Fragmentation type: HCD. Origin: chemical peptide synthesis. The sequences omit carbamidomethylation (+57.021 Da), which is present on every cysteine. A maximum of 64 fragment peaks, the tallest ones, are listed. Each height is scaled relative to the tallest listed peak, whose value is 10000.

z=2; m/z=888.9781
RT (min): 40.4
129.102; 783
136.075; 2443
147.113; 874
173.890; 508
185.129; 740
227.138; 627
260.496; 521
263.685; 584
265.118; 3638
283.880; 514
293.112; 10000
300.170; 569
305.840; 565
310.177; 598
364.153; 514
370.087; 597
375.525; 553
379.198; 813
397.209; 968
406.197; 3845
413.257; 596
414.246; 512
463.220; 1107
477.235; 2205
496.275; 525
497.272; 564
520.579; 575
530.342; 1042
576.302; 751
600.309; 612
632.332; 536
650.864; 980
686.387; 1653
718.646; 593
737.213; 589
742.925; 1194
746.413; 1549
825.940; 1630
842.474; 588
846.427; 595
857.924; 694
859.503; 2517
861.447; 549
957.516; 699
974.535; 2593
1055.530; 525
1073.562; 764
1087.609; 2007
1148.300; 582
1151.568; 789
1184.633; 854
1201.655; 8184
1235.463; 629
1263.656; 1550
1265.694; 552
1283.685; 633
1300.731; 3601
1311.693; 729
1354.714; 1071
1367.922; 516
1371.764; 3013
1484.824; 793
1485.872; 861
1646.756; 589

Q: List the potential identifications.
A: YEIAVNLDLSERQVK
ID confidence: almost certain, 99%

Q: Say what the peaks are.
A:
293.112 b2
1201.655 y10
406.197 b3
265.118 a2
1300.731 y11
1371.764 y12
974.535 y8
859.503 y7
136.075 immonium Y
477.235 b4
1087.609 y9
686.387 y12^2+
746.413 y6
742.925 y13^2+
1354.714 y12-17
530.342 y4
650.864 y11^2+
147.113 y1
1184.633 y10-17
1484.824 y13
129.102 y1-18
576.302 b5
185.129 internal IA
957.516 y8-17
1283.685 y11-17
842.474 y7-17